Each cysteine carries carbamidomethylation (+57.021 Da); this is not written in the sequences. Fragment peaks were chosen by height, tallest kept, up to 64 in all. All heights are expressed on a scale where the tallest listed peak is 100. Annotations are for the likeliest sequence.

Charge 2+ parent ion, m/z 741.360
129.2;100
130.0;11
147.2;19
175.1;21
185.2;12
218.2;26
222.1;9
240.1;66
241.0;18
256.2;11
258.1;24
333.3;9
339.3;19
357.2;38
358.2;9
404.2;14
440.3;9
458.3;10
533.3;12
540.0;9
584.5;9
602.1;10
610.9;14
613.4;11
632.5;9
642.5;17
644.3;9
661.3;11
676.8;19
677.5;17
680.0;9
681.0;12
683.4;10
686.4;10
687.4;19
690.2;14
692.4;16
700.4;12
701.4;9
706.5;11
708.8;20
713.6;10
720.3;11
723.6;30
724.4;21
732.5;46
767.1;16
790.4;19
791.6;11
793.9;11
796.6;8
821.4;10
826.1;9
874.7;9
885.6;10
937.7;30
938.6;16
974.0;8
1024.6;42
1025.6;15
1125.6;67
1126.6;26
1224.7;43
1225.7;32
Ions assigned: 129.2 [y1-H2O]; 147.2 [y1]; 218.2 [y2]; 240.1 [b2-H2O]; 258.1 [b2]; 333.3 [y3]; 339.3 [b3-H2O]; 357.2 [b3]; 358.2 [b3 iso1]; 404.2 [y4]; 440.3 [b4-H2O]; 458.3 [b4]; 533.3 [y5]; 661.3 [y6]; 692.4 [b6]; 732.5 [precursor-H2O(2+)]; 790.4 [y7]; 791.6 [y7 iso1]; 821.4 [b7]; 937.7 [y8]; 938.6 [y8 iso1]; 1024.6 [y9]; 1025.6 [y9 iso1]; 1125.6 [y10]; 1126.6 [y10 iso1]; 1224.7 [y11]; 1225.7 [y11 iso1]
Rank 1: EKVTSFEQEADAK (99%)
Modified residues: none
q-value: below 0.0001
Source protein: Uncharacterized protein (TGME49_289540, S8EZZ7)
Location: 476-488
Protein's organism: Toxoplasma gondii
Measured neutral mass: 1480.705 Da
Stretches of unproven order: E1-K2

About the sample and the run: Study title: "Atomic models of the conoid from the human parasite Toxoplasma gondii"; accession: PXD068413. Derived from Toxoplasma gondii. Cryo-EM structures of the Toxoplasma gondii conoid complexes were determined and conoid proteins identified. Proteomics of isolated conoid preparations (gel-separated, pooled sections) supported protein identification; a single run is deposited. Digested with trypsin. Analysis was carried out on Orbitrap Eclipse. Low-resolution MS/MS; allow 0.5 m/z on fragment masses.